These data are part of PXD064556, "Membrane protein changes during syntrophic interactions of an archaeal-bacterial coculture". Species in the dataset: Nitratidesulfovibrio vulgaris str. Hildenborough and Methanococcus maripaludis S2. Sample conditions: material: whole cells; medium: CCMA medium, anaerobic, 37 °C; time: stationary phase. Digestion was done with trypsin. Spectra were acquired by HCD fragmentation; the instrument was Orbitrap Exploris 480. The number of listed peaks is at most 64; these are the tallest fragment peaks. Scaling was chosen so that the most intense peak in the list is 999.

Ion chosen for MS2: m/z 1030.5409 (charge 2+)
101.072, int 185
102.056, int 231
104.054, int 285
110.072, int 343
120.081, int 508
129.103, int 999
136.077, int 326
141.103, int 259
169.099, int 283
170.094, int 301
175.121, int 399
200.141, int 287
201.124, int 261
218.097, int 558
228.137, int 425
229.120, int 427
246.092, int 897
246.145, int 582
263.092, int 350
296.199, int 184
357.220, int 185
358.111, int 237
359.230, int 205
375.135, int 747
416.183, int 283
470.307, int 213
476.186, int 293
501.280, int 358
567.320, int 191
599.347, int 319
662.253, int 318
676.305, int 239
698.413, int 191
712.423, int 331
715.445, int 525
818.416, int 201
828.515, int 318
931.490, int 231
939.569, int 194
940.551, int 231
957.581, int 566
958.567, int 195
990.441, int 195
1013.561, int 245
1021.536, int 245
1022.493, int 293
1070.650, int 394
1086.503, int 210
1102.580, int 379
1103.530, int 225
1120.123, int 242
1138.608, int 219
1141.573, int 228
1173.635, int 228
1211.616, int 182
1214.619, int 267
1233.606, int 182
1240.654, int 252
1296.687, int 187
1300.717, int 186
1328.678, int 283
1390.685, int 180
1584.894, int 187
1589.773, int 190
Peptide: NMETGEQSLIELKDILNI, almost certain
PTMs: none | Molecular formula: C88H150N22O32S | Monoisotopic mass: 2059.0507 Da | Share of listed intensity explained: 44% | Bond coverage: 10 of 17 | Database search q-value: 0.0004 | From protein: Histidine--tRNA ligase (hisS, P60921) | Location: 399-416 | Species: Methanococcus maripaludis | Residues the ladder does not order: N1-M2, G5-E6, Q7-L9, K13-I15, N17-I18
Fragment assignments: 246.092 is b(2), 375.135 is b(3), 246.145 is y(2), 957.581 is y(8), 218.097 is a(2), 715.445 is y(6), 229.120 is y(2)-NH3, 228.137 is y(2)-H2O, 1070.650 is y(9), 662.253 is b(6), 828.515 is y(7), 476.186 is b(4), 104.054 is imm. M, 416.183 is int. TGEQ, 1021.536 is p-H2O^2, 358.111 is b(3)-NH3, 102.056 is imm. E, 940.551 is y(8)-NH3, 359.230 is y(3), 990.441 is b(9), 939.569 is y(8)-H2O, 698.413 is y(6)-NH3, 1584.894 is y(14), 101.072 is imm. Q